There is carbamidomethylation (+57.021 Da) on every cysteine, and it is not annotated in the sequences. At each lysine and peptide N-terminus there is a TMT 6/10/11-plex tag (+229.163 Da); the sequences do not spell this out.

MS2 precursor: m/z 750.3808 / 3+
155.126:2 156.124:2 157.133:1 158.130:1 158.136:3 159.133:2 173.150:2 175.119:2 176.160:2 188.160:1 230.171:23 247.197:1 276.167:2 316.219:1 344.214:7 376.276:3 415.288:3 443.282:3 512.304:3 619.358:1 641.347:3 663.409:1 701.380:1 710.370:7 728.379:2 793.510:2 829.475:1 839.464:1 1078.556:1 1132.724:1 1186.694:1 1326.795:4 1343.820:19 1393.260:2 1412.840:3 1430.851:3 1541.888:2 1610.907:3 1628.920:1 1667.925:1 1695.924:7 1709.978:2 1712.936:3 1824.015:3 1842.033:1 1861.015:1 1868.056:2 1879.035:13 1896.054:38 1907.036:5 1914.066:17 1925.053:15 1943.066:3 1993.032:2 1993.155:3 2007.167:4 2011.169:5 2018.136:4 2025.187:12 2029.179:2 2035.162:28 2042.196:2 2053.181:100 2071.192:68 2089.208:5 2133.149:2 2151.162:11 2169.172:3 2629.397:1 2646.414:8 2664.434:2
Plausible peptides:
#1 NVS(ph)ES(ph)PNRKNEK (fairly confident, 90%)
Elemental formula: C80[13C]12H158N23[15N]3O34P2
Theoretical neutral mass: 2248.1223 Da
Intensity explained: 16%
Protein: Peptidyl-prolyl cis-trans isomerase G (PPIG, Q13427)
Residues: 411-422
Species: Homo sapiens
Order taken from the database: S3-S5, P6-N7, R8-K9, N10-E11
Labelled peaks: cleaved tag (230.171), a1 (316.219), b1 (344.214), y1 (376.276), a2 (415.288), b2 (443.282), b3-H3PO4 (512.304), y3 (619.358), b4-H3PO4 (641.347), y7-H2O²⁺ (663.409), y5 (1132.724), y7-NH3 (1326.795), y7 (1343.820), y8-H3PO4 (1412.840), y9-H3PO4 (1541.888)

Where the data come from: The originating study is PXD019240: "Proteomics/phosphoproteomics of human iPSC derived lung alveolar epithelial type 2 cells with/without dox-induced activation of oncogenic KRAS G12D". This sample is of Homo sapiens origin. Experimental condition: strain: iPSC line with NKX2-1 GFP and SFTPC tdTomato reporters; material: iPSC-derived alveolar epithelial type 2 cells; genotype: doxycycline-inducible KRAS G12D in AAVS1; extract: phosphopeptide enrichment; tmt mix: doxycycline vs vehicle. Proteins were cut into peptides with trypsin. Acquisition instrument: Q Exactive HF-X. Peaks come from MaxQuant's processed lists, in which most multiply charged fragments are given as 1+.